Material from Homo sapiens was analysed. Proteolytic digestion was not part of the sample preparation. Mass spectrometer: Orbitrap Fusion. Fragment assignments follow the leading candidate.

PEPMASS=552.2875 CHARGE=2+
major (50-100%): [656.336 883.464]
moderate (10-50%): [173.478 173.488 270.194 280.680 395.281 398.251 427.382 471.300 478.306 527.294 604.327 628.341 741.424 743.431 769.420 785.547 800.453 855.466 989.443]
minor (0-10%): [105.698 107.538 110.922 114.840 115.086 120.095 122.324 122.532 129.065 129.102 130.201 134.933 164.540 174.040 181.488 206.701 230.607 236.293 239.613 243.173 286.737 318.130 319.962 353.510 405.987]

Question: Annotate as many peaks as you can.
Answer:
b2 270.19
y3-NH3 318.13
b3 398.25
b4 527.29
a5 628.34
b5 656.34
a6 741.42
b6 769.42
a7 855.47
b7 883.46

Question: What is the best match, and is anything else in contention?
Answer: {"RLQEELNTT": "secure, 98%"}